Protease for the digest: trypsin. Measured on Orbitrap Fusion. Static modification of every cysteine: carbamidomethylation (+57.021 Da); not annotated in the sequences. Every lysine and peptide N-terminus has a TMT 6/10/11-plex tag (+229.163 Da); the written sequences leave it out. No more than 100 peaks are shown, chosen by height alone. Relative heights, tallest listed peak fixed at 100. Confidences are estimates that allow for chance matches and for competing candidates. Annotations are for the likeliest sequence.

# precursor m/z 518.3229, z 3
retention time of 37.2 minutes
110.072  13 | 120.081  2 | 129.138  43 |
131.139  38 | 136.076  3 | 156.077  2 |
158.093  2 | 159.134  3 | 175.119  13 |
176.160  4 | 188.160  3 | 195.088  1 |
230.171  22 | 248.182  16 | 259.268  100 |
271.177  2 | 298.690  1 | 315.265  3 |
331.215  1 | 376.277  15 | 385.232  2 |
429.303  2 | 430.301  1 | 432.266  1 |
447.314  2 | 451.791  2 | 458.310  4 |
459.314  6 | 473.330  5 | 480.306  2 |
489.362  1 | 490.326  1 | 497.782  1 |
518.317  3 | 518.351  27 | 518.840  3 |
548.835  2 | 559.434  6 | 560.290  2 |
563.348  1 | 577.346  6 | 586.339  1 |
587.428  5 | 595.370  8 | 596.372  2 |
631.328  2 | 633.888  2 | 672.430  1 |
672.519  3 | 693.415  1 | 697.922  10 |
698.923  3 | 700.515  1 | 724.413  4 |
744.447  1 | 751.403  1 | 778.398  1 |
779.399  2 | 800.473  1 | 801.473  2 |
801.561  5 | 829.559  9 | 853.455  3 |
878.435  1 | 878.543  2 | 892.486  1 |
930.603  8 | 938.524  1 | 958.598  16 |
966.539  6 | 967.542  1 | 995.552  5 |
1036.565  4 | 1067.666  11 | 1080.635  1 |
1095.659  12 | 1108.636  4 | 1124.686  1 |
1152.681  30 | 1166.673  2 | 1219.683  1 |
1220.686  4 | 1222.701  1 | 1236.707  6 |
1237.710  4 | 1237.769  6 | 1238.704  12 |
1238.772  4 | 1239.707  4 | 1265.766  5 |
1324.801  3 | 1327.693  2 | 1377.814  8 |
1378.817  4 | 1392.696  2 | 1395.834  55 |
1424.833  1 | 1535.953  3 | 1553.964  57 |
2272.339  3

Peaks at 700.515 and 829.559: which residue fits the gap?
The spacing comes out at 129.044. That corresponds to glutamate (E), residue mass 129.043.

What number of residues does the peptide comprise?
A total of 9 residues.

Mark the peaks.
175.119: y1 +R; 458.310: y4 +GLL; 595.370: y5 +H; 724.413: y6 +E; 853.455: y7 +E; 966.539: y8 +L; 587.428: b1 +K; 700.515: b2 +L; 829.559: b3 +E; 958.598: b4 +E; 1095.659: b5 +H; 1152.681: b6 +G; 1265.766: b7 +L; 158.093: y1-17; 271.177: y2-17; 559.434: a1; 672.519: a2; 801.561: a3; 930.603: a4; 1067.666: a5; 1124.686: a6; 1237.769: a7; 110.072: immonium H; 230.171: tag ion; 129.138: reporter; 131.139: reporter; 596.372: y5 M+1; 967.542: y8 M+1; 1238.772: a7 M+1

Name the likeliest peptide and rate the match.
KLEEHGLLR
Confidence: near certain

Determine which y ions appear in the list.
y1, y4, y5, y6, y7 and y8.

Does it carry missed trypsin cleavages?
After K1; 1 in total.